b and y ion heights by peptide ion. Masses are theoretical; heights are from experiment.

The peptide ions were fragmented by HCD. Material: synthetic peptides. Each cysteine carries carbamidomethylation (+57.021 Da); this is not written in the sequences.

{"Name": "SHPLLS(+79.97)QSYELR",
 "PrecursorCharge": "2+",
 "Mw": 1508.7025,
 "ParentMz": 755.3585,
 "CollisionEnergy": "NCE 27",
 "Mz": [1285.619, 1075.482, 962.398, 643.313, 580.309, 548.319, 538.245, 435.235, 417.246, 322.151, 288.203, 225.098, 175.119],
 "rel": [0.47, 0.08, 0.14, 0.34, 0.05, 0.11, 0.02, 0.07, 0.02, 0.03, 0.11, 1.00, 0.05],
 "assignment": ["y10+", "y8+", "y7+", "y10++", "y4+", "b5+", "y8++", "b4+", "y3+", "b3+", "y2+", "b2+", "y1+"]}

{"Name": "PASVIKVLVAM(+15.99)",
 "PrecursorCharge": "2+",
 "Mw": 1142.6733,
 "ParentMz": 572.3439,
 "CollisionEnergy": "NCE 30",
 "Mz": [1046.628, 978.635, 975.591, 907.598, 888.559, 808.529, 789.490, 695.445, 676.406, 596.377, 548.311, 489.821, 468.282, 449.243, 404.768, 355.198, 348.226, 336.159, 256.129, 237.090, 169.097, 166.053],
 "rel": [0.20, 0.15, 0.45, 0.26, 0.11, 0.22, 0.36, 0.18, 0.24, 0.08, 0.07, 0.03, 0.19, 0.10, 0.03, 0.32, 0.02, 0.17, 0.29, 1.00, 0.75, 0.75],
 "assignment": ["y10+", "b10+", "y9+", "b9+", "y8+", "b8+", "y7+", "b7+", "y6+", "b6+", "y5+", "b10++", "b5+", "y4+", "b8++", "b4+", "b7++", "y3+", "b3+", "y2+", "b2+", "y1+"]}

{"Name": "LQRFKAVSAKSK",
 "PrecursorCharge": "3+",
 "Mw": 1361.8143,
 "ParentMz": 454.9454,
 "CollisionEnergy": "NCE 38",
 "Mz": [1001.589, 930.552, 843.520, 818.509, 744.452, 690.414, 673.414, 625.372, 619.377, 608.862, 565.346, 561.343, 545.319, 520.309, 501.298, 465.780, 433.277, 422.264, 409.758, 398.251, 372.729, 362.240, 337.211, 310.192, 260.658, 242.150, 234.145, 217.142, 199.629, 147.113],
 "rel": [0.06, 0.03, 0.06, 0.02, 0.31, 0.23, 0.53, 0.16, 0.29, 0.05, 0.06, 0.28, 0.15, 1.00, 0.04, 0.03, 0.33, 0.09, 0.01, 0.41, 0.82, 0.37, 0.14, 0.05, 0.05, 0.17, 0.78, 0.03, 0.03, 0.30],
 "assignment": ["b9+", "b8+", "b7+", "y8+", "b6+", "y7+", "b5+", "y11++", "y6+", "b11++", "b10++", "y10++", "b4+", "y5+", "b9++", "b8++", "y4+", "b7++", "y8++", "b3+", "b6++", "y3+", "b5++", "y6++", "y5++", "b2+", "y2+", "y4++", "b3++", "y1+"]}

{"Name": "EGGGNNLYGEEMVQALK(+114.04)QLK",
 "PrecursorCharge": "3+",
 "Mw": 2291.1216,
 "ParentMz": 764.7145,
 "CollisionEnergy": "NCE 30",
 "Mz": [1650.852, 1487.789, 1350.563, 1301.725, 1251.495, 1172.682, 1120.454, 1041.641, 942.573, 939.493, 882.472, 862.369, 825.930, 814.515, 805.348, 743.477, 715.887, 651.366, 630.393, 586.845, 529.200, 521.324, 471.790, 415.157, 407.761, 388.255, 372.242, 301.114, 260.197, 244.093, 187.071, 147.113],
 "rel": [0.03, 0.07, 0.04, 0.08, 0.11, 0.14, 0.26, 0.38, 1.00, 0.04, 0.13, 0.02, 0.43, 0.92, 0.12, 0.55, 0.04, 0.08, 0.58, 0.05, 0.07, 0.08, 0.10, 0.03, 0.07, 0.26, 0.04, 0.02, 0.16, 0.03, 0.19, 0.27],
 "assignment": ["y13+", "y12+", "b13+", "y10+", "b12+", "y9+", "b11+", "y8+", "y7+", "y15++", "y14++", "b9+", "y13++", "y6+", "b8+", "y5+", "y11++", "y10++", "y4+", "y9++", "b6+", "y8++", "y7++", "b5+", "y6++", "y3+", "y5++", "b4+", "y2+", "b3+", "b2+", "y1+"]}